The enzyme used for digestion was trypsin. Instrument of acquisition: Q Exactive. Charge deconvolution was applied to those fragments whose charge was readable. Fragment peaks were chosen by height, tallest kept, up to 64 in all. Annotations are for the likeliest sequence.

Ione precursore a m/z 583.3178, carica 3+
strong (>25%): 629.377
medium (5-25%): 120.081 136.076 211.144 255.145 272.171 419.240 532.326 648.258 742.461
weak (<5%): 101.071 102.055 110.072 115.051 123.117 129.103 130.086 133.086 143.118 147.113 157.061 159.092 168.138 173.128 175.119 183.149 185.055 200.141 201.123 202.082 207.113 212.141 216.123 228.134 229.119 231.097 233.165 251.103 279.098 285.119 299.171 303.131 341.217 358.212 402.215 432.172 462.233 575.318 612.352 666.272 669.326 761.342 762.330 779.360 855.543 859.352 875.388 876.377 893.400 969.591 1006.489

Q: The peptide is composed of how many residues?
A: Residues: 15.

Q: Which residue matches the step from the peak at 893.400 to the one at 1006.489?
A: The difference is 113.089, which corresponds to leucine or isoleucine (L/I), residue mass 113.084.

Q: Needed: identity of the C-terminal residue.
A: Arginine, symbol R.

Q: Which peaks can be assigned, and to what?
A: 175.119 -> y1, 272.171 -> y2, 419.240 -> y3, 532.326 -> y4, 629.377 -> y5, 742.461 -> y6, 855.543 -> y7, 969.591 -> y8, 202.082 -> b2, 303.131 -> b3, 432.172 -> b4, 666.272 -> b6, 779.360 -> b7, 893.400 -> b8, 1006.489 -> b9, 255.145 -> y2-NH3, 402.215 -> y3-NH3, 612.352 -> y5-NH3, 185.055 -> b2-NH3, 285.119 -> b3-H2O, 648.258 -> b6-H2O, 761.342 -> b7-H2O, 762.330 -> b7-NH3, 875.388 -> b8-H2O, 876.377 -> b8-NH3, 183.149 -> LP-CO internal, 200.141 -> IN-CO internal, 211.144 -> LP internal, 228.134 -> IN internal, 231.097 -> TE internal, 299.171 -> AIN internal, 341.217 -> INL internal, 358.212 -> PLF internal, 462.233 -> YAIN internal, 102.055 -> imm(E), 120.081 -> imm(F), 136.076 -> imm(Y)

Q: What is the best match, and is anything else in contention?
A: SNTEYAINLLPLFPR - firm

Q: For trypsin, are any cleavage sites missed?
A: None were missed.